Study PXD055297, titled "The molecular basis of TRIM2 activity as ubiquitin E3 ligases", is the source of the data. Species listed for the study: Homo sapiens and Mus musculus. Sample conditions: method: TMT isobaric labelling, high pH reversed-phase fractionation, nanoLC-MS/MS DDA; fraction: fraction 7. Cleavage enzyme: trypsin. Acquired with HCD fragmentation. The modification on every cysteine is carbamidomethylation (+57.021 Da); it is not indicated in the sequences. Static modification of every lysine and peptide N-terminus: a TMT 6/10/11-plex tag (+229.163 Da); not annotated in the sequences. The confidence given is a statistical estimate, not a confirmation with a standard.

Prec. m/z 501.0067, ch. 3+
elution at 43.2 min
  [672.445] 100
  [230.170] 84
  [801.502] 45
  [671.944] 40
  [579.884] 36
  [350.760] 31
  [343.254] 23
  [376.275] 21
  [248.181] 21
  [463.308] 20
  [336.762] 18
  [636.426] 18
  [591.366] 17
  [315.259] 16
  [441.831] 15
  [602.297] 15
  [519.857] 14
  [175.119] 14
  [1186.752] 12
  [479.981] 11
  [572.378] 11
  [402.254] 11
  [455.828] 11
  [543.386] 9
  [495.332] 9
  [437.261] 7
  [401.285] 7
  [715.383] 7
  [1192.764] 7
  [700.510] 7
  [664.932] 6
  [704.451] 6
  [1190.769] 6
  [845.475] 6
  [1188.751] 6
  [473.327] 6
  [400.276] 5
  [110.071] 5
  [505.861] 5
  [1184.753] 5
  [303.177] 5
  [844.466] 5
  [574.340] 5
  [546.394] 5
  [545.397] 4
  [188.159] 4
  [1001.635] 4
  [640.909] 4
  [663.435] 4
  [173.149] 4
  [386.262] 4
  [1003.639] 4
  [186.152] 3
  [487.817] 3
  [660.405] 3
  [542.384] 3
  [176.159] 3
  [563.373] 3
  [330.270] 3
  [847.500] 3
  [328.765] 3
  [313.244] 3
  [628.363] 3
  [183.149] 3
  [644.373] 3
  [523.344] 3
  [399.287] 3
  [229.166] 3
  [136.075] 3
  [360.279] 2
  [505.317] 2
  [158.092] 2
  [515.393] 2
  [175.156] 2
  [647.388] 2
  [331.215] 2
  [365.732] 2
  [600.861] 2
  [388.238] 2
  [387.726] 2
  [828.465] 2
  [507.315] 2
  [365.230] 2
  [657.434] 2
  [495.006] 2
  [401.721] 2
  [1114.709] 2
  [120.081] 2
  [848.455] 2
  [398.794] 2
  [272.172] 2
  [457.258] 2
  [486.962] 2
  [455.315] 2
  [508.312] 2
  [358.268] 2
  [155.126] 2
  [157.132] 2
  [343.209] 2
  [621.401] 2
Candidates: {"LKPLQSK": "likely", "IKPLQSK": "long shot"}
These differ only by I and L, which have the same mass.
Neutral mass: 1499.998 Da
Identified fragments (first sequence):
cleaved tag 230.17
y5 801.50
y6++ 579.88
b2++ 350.76
b1 343.25
y1 376.28
y2 463.31
y3 591.37
a1 315.26
b5++ 519.86
b4++ 455.83
parent-NH3+++ 495.33
b2 700.51
y4 704.45
y3-NH3 574.34
b6++ 563.37
b3++ 399.29
parent-H2O+++ 495.01